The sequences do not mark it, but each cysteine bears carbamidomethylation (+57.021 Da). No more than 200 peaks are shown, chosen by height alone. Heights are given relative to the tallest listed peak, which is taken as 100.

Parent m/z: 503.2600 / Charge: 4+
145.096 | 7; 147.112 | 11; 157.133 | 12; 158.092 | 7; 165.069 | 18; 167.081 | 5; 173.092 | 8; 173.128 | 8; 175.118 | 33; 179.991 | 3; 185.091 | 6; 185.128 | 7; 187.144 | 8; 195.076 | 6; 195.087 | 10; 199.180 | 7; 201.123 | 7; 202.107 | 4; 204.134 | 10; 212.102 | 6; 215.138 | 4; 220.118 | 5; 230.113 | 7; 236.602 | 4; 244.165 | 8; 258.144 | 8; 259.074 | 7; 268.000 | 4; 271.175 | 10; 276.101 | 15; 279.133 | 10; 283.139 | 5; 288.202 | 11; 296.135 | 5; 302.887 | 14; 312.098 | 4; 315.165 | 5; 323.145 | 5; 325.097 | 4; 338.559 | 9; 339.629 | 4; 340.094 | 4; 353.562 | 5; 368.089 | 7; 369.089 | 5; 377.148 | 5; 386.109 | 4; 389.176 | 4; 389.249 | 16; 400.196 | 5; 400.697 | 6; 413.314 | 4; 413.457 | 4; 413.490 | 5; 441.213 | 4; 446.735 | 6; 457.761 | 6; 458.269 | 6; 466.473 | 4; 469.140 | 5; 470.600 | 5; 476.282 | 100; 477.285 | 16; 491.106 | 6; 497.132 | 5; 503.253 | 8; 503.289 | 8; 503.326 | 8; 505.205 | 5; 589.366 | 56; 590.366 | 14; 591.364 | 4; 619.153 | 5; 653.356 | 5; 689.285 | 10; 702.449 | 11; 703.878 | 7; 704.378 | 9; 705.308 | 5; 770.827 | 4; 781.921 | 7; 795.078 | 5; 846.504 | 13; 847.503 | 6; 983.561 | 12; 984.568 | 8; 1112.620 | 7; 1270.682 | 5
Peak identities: [(145.10, "internal TA-CO"), (158.09, "y1-NH3"), (173.09, "internal TA"), (173.13, "internal VT-CO"), (175.12, "y1"), (187.14, "internal TL-CO"), (195.09, "internal GH"), (201.12, "internal VT"), (212.10, "b2-CH4SO"), (215.14, "internal TL"), (230.11, "internal QT"), (258.14, "internal GVT"), (259.07, "b2-NH3"), (271.18, "y2-NH3"), (276.10, "b2"), (288.20, "y2"), (296.14, "internal TGH"), (315.17, "internal GVTG"), (323.15, "internal GHQ"), (377.15, "b3"), (389.25, "y3"), (458.27, "y4-H2O"), (476.28, "y4"), (477.29, "y4 iso1"), (505.21, "b5"), (589.37, "y5"), (590.37, "y5 iso1"), (591.36, "y5 iso2"), (653.36, "y12++"), (702.45, "y6"), (703.88, "y13++"), (704.38, "y13++ iso1"), (781.92, "y15++"), (846.50, "y8"), (847.50, "y8 iso1"), (983.56, "y9"), (984.57, "y9 iso1")]
Best hit: M[Oxidation]QTAGVTGHQHGSILSTLR (0.99)
PTMs: oxidation on M1
Precursor mass error: -0.2 ppm
Taxon: Mus musculus
Precursor neutral mass: 2009.011 Da
Order not shown by the fragments: M1-Q2, G8-Q10, G12-S13

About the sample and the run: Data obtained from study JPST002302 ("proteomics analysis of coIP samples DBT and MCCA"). The material is from Mus musculus. The sample: genotype: wild type; treatment: IgG control pull-down. Enzymatic digestion was performed using trypsin. Measured on Q Exactive (HCD).